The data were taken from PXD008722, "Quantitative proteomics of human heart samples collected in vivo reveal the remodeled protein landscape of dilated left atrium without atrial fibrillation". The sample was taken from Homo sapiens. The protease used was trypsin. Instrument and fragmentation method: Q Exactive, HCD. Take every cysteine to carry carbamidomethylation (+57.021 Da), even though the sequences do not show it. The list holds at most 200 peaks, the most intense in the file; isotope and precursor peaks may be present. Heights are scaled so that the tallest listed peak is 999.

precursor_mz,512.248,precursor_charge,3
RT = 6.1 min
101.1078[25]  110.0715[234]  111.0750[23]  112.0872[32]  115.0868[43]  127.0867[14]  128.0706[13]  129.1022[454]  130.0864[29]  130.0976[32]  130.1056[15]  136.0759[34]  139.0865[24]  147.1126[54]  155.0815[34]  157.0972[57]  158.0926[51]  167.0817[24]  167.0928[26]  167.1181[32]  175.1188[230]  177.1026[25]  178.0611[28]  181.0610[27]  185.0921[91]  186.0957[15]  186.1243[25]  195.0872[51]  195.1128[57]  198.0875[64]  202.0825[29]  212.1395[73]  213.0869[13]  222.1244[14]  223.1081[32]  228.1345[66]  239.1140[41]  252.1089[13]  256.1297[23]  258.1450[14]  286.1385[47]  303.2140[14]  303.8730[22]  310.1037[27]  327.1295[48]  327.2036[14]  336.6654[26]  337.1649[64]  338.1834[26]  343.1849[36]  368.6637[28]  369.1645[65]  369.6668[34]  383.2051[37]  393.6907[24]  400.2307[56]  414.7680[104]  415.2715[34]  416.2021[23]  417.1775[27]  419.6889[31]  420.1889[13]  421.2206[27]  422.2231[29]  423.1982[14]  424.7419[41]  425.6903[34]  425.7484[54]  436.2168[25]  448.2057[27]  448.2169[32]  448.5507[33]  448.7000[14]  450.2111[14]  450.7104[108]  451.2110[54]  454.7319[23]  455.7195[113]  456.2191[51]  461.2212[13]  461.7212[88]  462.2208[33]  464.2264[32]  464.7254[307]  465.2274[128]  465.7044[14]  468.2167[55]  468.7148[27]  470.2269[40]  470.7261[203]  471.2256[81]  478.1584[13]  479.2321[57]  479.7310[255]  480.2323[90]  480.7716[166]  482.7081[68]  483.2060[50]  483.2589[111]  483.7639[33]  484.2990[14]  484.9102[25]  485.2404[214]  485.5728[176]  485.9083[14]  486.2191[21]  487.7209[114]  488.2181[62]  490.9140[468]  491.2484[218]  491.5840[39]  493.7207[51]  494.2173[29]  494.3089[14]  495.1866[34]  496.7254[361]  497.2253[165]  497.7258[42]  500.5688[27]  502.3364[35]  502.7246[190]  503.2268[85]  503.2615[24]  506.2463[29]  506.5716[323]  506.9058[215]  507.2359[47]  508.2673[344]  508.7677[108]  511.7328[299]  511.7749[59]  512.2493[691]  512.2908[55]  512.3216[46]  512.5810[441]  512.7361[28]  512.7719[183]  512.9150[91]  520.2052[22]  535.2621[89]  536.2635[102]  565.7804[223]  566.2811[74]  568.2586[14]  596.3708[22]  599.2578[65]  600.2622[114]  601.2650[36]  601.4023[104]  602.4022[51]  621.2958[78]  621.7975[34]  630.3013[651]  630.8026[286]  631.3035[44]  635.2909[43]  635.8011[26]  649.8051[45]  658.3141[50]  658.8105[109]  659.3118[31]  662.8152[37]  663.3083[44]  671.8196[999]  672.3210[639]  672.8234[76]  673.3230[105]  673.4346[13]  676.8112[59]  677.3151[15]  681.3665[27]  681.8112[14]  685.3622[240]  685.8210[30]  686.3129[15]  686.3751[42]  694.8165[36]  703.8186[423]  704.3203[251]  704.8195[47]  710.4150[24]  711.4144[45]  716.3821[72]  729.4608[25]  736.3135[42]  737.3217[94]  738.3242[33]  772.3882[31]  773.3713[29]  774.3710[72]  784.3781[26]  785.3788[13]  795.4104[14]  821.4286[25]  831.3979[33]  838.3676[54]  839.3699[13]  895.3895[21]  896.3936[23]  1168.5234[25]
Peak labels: 175.1188: y1 +R, 400.2307: y3 +PQ, 685.3622: y6 +PST, 343.1849: y6++, 508.2673: y9++ +SSR, 565.7804: y10++ +D, 630.3013: y11++ +E, 703.8186: y12++ +M(+15.99), 520.2052: b4, 425.6903: b7++ +SSR, 568.2586: b10++ +PST, 158.0926: y1-NH3, 383.2051: y3-NH3, 621.2958: y11-H2O++, 671.8196: y12-CH4SO++, 694.8165: y12-H2O++, 212.1395: b2-CH4SO, 417.1775: b7-NH3++, 465.7044: b8-NH3++, 101.1078: a1, 490.9140: p-CH4SO+++, 506.2463: p-H2O+++, 506.5716: p-NH3+++, 512.2493: p+++, 286.1385: int(PST), 112.0872: imm(R-NH3), 491.2484: p-CH4SO+++ 13C, 491.5840: p-CH4SO+++ 13C2, 506.9058: p-NH3+++ 13C, 507.2359: p-NH3+++ 13C2, 508.7677: y9++ 13C, 512.5810: p+++ 13C, 512.9150: p+++ 13C2, 566.2811: y10++ 13C, 621.7975: y11-H2O++ 13C, 630.8026: y11++ 13C, 631.3035: y11++ 13C2, 672.3210: y12-CH4SO++ 13C, 672.8234: y12-CH4SO++ 13C2, 673.3230: y12-CH4SO++ 13C3, 704.3203: y12++ 13C, 704.8195: y12++ 13C2
Putative IDs:
- KM(+15.99)EDSSRPSTPQR, 99%
PTMs: oxidation on M2
Molecular formula: C60H103N21O24S
Calculated mass: 1533.7206 Da
Share of listed intensity explained: 46%
Cleavages seen: 7 of 12
Organism: Homo sapiens
Measured neutral mass: 1533.722 Da
Residues whose order the peaks leave open: S5-R7, P8-T10, P11-Q12